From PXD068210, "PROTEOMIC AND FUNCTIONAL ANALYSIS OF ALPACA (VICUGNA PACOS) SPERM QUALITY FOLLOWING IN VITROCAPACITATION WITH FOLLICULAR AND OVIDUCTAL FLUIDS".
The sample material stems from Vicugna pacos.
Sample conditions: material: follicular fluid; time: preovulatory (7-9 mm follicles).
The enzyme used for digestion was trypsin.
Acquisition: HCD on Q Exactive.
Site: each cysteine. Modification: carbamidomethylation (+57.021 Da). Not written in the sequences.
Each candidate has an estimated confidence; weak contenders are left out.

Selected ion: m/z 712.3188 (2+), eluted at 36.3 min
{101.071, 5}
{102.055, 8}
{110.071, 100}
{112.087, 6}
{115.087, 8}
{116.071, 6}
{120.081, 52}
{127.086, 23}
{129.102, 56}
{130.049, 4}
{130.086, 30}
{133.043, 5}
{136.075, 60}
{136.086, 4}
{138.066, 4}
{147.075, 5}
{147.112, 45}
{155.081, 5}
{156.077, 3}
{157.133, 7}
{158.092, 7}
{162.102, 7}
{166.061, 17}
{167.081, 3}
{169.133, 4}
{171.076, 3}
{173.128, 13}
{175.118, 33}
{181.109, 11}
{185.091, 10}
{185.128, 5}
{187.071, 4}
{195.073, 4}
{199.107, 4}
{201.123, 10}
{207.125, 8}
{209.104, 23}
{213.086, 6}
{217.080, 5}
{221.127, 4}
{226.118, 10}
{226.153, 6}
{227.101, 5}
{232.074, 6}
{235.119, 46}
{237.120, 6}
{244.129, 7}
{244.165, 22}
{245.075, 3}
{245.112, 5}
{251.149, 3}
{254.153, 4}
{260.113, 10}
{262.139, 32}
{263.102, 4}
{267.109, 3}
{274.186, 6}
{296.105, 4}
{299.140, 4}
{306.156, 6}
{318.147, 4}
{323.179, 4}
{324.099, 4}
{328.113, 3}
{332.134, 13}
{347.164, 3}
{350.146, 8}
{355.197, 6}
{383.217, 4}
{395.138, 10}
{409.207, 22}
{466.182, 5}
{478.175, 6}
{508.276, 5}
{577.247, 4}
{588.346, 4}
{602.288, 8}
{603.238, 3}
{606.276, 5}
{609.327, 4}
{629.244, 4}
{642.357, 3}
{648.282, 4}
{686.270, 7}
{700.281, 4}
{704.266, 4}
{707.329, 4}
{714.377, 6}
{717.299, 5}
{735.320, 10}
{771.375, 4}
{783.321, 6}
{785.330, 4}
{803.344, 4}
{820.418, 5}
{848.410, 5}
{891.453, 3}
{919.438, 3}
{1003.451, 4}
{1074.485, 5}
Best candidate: DPHACYATVFDK
Certainty: 0.99
Alternatives: n/a
Chemical formula: C63H90N16O20S | Calculated monoisotopic mass: 1422.6238 Da | Precursor mass error: -0.5 ppm | Matched intensity: 62% | Backbone bonds with an ion: 8 of 11 | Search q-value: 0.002 | Protein: Albumin (ALB, A0A6I9IHM8) | Residues: 388-399 | Taxon: Vicugna pacos
Peaks accounted for: 147.112 (y1); 262.139 (y2); 409.207 (y3); 508.276 (y4); 609.327 (y5); 1003.451 (y8); 1074.485 (y9); 606.276 (y10 2+); 213.086 (b2); 350.146 (b3); 129.102 (y1-H2O); 130.086 (y1-NH3); 244.129 (y2-H2O); 245.112 (y2-NH3); 195.073 (b2-H2O); 332.134 (b3-H2O); 185.091 (a2); 173.128 (int(TV-CO)); 181.109 (int(HA-CO)); 201.123 (int(TV)); 207.125 (int(PH-CO)); 209.104 (int(HA)); 232.074 (int(AC)); 235.119 (int(PH)); 263.102 (int(FD)); 296.105 (int(CY-CO)); 306.156 (int(PHA)); 324.099 (int(CY)); 395.138 (int(ACY)); 466.182 (int(PHAC)); 629.244 (int(PHACY)); 700.281 (int(PHACYA)); 110.071 (immonium H); 120.081 (immonium F); 133.043 (immonium C(cam)); 136.075 (immonium Y)